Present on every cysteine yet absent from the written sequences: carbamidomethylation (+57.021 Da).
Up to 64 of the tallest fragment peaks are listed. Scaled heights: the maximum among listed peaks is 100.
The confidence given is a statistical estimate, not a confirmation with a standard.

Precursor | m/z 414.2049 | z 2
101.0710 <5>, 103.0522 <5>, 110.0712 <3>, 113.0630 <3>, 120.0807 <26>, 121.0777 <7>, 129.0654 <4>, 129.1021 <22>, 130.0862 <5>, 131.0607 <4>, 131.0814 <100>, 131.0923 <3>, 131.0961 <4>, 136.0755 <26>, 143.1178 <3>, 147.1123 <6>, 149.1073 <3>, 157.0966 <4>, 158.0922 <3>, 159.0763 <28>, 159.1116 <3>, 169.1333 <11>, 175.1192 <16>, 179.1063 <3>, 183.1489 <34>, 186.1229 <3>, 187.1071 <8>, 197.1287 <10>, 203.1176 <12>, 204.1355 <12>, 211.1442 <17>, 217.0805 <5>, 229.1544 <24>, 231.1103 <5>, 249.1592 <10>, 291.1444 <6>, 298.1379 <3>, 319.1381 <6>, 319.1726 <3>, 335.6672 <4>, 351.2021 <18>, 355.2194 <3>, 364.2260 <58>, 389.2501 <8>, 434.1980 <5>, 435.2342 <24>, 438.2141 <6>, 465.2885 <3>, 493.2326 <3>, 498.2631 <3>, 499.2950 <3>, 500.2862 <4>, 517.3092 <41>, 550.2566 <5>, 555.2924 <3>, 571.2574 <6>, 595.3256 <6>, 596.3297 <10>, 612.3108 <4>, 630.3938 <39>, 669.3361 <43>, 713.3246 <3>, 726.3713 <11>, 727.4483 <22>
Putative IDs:
  SAGGGFFGK: 0.99
Modified residues: none | Calculated monoisotopic mass: 826.3974 Da | Precursor error: -2.5 ppm | Cleavages seen: 7 of 8 | Residues the ladder does not order: S1-A2
Marked peaks: F immonium = 120.0807; y1-H2O = 129.1021; y1-NH3 = 130.0862; a2 = 131.0814; y1 = 147.1123; b2 = 159.0763; y2-H2O = 186.1229; y2-NH3 = 187.1071; y2 = 204.1355; internal-GGGF = 319.1381; y3 = 351.2021; y4 = 498.2631; y5 = 555.2924; y6 = 612.3108; y7 = 669.3361

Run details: The sample originates from Physcomitrium patens. The sample: material: protonema; treatment: high light; time: 1 h; mixed genotypes: wild type background (plastid roGFP2 sensor line) and gr1 knockout. Peptides were generated by digestion with trypsin. The instrument in this experiment was Q Exactive; ions were fragmented by HCD.